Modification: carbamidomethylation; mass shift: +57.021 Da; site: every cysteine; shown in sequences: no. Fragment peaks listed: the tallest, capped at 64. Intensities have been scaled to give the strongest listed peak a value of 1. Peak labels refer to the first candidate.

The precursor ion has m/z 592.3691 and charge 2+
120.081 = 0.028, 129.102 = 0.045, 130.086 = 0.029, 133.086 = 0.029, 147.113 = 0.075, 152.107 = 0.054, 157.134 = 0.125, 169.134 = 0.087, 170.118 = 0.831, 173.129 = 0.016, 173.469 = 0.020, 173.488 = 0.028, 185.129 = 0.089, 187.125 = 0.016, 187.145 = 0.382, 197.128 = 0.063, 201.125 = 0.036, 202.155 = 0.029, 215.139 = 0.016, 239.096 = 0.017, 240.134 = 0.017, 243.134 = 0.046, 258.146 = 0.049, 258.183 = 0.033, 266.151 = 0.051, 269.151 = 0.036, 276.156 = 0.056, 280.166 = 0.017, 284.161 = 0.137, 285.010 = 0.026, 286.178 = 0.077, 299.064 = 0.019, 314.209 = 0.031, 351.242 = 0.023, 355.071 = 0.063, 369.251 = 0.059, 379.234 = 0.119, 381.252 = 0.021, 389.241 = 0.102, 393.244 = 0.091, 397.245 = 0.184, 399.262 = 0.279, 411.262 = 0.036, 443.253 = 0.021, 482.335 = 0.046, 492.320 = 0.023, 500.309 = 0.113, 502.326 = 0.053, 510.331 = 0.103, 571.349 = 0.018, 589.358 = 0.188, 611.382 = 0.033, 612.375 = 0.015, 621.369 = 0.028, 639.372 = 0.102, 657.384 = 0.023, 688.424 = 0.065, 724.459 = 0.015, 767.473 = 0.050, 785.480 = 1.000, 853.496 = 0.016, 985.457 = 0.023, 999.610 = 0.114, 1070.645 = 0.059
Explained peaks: 147.113 = y1, 276.156 = y2, 389.241 = y3, 502.326 = y4, 589.358 = y5, 688.424 = y6, 785.480 = y7, 393.244 = y7++, 999.610 = y8, 500.309 = y8++, 1070.645 = y9, 185.129 = b2, 399.262 = b3, 129.102 = y1-H2O, 130.086 = y1-NH3, 258.146 = y2-H2O, 571.349 = y5-H2O, 286.178 = y5-H2O++, 767.473 = y7-H2O, 381.252 = b3-H2O, 157.134 = a2, 169.134 = PV-CO internal, 173.129 = SL-CO internal, 197.128 = PV internal, 201.125 = SL internal, 215.139 = LE-CO internal, 243.134 = LE internal, 266.151 = PVS-H2O internal, 284.161 = PVS internal, 314.209 = SLL internal, 397.245 = PVSL internal, 411.262 = K[+86.0368]PV internal, 443.253 = SLLE internal, 510.331 = PVSLL internal, 639.372 = PVSLLE internal
Peptide: IAK[+86.0368]PVSLLEK - fairly high
Modified residues: hydroxyisobutyrylation on K3; Precursor error: +1.1 ppm; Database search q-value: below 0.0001

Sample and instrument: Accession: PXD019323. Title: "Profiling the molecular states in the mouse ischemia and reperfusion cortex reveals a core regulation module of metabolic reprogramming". Sampled organism(s): Mus musculus. Proteolysis was carried out with trypsin. Fragmentation was carried out by HCD, with Q Exactive Plus as the instrument.